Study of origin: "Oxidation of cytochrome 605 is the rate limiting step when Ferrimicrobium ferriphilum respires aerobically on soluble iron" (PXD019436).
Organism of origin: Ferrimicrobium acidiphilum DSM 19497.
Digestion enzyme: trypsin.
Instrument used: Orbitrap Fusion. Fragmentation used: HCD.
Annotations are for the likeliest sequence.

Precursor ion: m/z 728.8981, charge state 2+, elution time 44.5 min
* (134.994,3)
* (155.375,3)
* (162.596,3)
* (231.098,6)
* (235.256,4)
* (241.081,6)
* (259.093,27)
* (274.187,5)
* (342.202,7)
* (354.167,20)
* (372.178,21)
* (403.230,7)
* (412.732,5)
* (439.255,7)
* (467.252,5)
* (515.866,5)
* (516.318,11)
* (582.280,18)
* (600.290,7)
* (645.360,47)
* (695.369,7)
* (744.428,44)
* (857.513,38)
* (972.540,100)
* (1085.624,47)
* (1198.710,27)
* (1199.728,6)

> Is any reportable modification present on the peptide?
Nope.

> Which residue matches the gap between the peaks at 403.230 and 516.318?
They sit 113.088 apart, and that matches leucine or isoleucine (L/I) (residue mass 113.084).

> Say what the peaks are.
{"274.187": "y2+", "403.230": "y3+", "516.318": "y4+", "645.360": "y5+", "744.428": "y6+", "857.513": "y7+", "972.540": "y8+", "1085.624": "y9+", "1198.710": "y10+", "259.093": "b2+", "372.178": "b3+", "600.290": "b5+", "241.081": "b2-H2O+", "354.167": "b3-H2O+", "467.252": "b4-H2O+", "582.280": "b5-H2O+", "695.369": "b6-H2O+", "231.098": "a2+", "342.202": "int(LLD)"}

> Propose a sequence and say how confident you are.
EELLDLVELEVR
Est. probability: 99%
Other contenders: none

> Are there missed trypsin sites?
No site was missed.

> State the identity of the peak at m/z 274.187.
Identity of m/z 274.187: y2+ - the last 2 residues (VR), charge 1+.

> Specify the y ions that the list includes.
y2, y3, y4, y5, y6, y7, y8, y9 and y10.

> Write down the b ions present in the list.
b2, b3 and b5.